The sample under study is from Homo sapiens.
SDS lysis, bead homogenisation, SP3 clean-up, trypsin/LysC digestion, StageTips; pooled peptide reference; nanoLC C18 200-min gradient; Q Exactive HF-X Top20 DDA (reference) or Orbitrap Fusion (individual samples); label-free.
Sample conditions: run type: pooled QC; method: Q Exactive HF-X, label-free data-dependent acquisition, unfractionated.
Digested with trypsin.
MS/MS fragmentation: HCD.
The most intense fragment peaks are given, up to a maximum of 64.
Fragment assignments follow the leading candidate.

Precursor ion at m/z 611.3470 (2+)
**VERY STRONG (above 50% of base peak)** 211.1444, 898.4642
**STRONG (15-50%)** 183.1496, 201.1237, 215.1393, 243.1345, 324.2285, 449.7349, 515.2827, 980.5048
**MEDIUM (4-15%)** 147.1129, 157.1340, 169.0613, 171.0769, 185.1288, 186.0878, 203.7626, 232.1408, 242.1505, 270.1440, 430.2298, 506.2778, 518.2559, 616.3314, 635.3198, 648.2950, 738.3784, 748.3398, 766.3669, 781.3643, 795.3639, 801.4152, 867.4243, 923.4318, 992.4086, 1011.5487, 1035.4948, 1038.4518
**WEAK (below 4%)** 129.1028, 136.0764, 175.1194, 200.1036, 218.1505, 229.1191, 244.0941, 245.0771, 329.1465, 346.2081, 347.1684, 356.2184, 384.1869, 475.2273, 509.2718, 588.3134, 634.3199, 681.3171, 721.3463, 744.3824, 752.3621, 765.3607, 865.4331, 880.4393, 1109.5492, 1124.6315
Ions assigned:
147.1129 → y1 +K
218.1505 → y2 +A
515.2827 → y5 +PEA
616.3314 → y6 +T
744.3824 → y7 +Q
801.4152 → y8 +G
898.4642 → y9 +P
449.7349 → y9++
1011.5487 → y10 +L
506.2778 → y10++
1124.6315 → y11 +L
211.1444 → b2 +PL
324.2285 → b3 +L
129.1028 → y1-H2O
201.1237 → y2-NH3
183.1496 → a2
186.0878 → internal GQ
384.1869 → internal PGQT
Interpretation: PLLPGQTPEAAK - very strong, 99%
Mods: none
Chemical formula: C55H92N14O17
Mass error: +2.4 ppm
Backbone bonds with an ion: 9 of 11
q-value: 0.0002
From protein: Protein NDRG2 (NDRG2, Q9UN36)
Position in protein: 14-25
Order taken from the database: P8-A10